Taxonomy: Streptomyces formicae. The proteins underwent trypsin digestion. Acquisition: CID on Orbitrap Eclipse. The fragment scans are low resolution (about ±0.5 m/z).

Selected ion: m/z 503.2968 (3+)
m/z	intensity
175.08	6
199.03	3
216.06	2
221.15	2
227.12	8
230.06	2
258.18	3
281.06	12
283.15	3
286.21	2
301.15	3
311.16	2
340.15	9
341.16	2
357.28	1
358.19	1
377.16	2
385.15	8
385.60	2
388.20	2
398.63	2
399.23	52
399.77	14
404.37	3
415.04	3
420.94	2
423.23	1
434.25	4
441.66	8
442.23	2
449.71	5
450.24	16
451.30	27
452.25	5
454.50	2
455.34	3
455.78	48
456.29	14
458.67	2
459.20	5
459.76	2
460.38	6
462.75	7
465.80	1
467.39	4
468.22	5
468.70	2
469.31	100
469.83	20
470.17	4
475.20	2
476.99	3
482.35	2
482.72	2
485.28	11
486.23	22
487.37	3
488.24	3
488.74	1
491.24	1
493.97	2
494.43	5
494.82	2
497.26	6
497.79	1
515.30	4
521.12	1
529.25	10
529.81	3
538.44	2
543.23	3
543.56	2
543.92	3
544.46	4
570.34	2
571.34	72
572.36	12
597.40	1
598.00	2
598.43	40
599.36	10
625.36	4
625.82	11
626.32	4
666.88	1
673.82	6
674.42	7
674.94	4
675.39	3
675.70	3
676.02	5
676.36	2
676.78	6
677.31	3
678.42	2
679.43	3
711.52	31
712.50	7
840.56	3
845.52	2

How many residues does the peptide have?
The peptide is 7 residues long.

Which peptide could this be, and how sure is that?
(tmtpro)-EHPELFK(tmtpro)
Reliability: good, 95%
Next best: -

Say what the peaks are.
451.30  y1
598.43  y2
711.52  y3
840.56  y4
469.31  y5 2+
571.34  b2
399.23  b4 2+
455.78  b5 2+
452.25  y1 13C
572.36  b2 13C
599.36  y2 13C
712.50  y3 13C

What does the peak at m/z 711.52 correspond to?
The identity of the m/z 711.52 peak is y3: the last 3 residues (LFK), charge 1+.

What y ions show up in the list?
y1, y2, y3, y4 and y5.

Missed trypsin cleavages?
The peptide contains none.